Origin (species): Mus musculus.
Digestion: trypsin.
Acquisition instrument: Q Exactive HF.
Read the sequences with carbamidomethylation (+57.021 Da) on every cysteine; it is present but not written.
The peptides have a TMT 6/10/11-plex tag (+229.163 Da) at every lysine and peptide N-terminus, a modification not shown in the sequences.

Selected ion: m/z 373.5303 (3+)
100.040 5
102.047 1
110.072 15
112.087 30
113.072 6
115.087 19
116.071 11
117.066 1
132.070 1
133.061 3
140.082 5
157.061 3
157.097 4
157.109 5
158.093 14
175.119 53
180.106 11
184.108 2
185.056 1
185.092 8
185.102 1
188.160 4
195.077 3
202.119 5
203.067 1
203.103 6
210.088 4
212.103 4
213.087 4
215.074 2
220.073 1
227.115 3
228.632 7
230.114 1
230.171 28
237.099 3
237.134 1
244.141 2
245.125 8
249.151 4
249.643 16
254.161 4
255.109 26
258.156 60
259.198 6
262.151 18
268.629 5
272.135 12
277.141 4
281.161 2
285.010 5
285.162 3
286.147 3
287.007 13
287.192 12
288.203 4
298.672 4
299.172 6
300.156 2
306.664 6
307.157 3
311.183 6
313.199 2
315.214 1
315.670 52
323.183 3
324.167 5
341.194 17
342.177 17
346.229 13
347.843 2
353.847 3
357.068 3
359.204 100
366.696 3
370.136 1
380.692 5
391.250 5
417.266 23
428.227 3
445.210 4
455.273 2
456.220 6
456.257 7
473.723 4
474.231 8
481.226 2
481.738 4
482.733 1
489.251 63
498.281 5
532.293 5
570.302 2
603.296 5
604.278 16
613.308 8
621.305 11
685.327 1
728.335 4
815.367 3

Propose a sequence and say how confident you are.
GSDDRPSR (confident, 99%)

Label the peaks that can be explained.
112.087 (Imm-R-NH3) | 157.097 (int(PS-CO)) | 157.109 (y1-H2O) | 158.093 (y1-NH3) | 175.119 (y1) | 180.106 (y3++) | 185.056 (int(SD-H2O)) | 185.092 (int(PS)) | 203.067 (int(SD)) | 230.171 (intact tag) | 244.141 (y2-H2O) | 245.125 (y2-NH3) | 249.151 (y4-H2O++) | 249.643 (y4-NH3++) | 254.161 (int(RP)) | 258.156 (y4++) | 259.198 (a1) | 262.151 (y2) | 272.135 (int(DR)) | 287.192 (b1) | 306.664 (y5-H2O++) | 307.157 (y5-NH3++) | 315.670 (y5++) | 341.194 (y3-H2O) | 342.177 (y3-NH3) | 346.229 (a2) | 359.204 (y3) | 380.692 (b5++) | 456.220 (int(DRPS)) | 489.251 (b3) | 498.281 (y4-NH3) | 604.278 (b4) | 613.308 (y5-NH3) | 728.335 (y6-NH3) | 815.367 (y7-NH3)

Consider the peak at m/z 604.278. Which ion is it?
The m/z 604.278 peak is b4, meaning the first 4 residues (GSDD), charge 1+.

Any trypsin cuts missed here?
Missed sites: 0.

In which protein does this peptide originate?
Calpain-3 (Capn3, Q64691), residues 308 to 315.

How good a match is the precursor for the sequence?
Theoretical m/z = 373.5299, thus error = +1.1 ppm.